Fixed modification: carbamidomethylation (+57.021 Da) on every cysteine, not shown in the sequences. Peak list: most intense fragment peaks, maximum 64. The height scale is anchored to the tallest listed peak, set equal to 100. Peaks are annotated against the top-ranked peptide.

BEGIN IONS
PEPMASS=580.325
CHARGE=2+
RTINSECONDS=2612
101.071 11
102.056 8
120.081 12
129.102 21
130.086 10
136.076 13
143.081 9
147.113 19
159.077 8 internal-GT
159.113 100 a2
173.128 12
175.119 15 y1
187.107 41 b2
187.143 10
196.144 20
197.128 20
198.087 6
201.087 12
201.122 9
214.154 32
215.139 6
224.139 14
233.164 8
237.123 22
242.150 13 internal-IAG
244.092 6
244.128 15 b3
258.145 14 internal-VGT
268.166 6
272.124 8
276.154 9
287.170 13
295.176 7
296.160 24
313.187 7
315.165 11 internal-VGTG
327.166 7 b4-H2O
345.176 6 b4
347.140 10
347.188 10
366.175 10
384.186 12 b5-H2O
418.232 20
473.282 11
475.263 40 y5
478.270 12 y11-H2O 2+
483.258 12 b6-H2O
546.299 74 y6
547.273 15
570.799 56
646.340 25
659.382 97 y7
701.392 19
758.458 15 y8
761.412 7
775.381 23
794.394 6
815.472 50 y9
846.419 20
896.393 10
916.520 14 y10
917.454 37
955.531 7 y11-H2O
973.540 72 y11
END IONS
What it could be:
- SVGTGVIAGGSVR 0.99
Chemical formula: C48H86N16O17
Calculated monoisotopic mass: 1158.6357 Da
Intensity explained: 50%
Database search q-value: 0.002
Organism: Marchantia polymorpha
Specificity: one end was not made by the enzyme

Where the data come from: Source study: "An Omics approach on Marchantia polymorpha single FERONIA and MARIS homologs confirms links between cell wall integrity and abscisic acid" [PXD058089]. The biological source of the sample is Marchantia polymorpha. Recorded for this sample: run type: fraction series; material: thallus with rhizoids; pooled conditions: Tak-1, Tak-2, Mpfer-1, Mpmri-1; extract: strong cation exchange fractionation; fraction: SCX fraction 5. Proteins were proteolysed with trypsin. The fragmentation method was HCD, and the measurements were made on Q Exactive Plus.